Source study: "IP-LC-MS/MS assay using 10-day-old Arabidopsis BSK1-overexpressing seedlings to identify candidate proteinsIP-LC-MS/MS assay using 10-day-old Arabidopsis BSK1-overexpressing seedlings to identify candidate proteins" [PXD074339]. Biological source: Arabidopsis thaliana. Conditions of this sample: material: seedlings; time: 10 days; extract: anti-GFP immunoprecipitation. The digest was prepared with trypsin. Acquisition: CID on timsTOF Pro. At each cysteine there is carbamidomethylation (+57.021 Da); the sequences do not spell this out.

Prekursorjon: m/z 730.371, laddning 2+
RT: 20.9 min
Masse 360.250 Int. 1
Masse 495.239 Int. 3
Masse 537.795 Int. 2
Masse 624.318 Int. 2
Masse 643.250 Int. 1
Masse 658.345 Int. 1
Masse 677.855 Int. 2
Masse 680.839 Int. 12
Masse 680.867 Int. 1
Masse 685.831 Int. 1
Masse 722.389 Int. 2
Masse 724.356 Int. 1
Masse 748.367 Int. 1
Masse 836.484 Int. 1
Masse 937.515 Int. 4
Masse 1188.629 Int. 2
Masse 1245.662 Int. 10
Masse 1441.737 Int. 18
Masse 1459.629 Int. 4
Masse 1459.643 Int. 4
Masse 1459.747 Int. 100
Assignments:
m/z 937.515: y8
m/z 537.795: y9++ +H
m/z 1188.629: y11 +GG
m/z 680.839: y13++ +N[Deamidated]G
Sequence: VN[Deamidated]GGGHTSQVYAIR
Confidence in the match: 65%
Other candidates: anything else (confidence 35%)
Precursor neutral mass: 1458.727 Da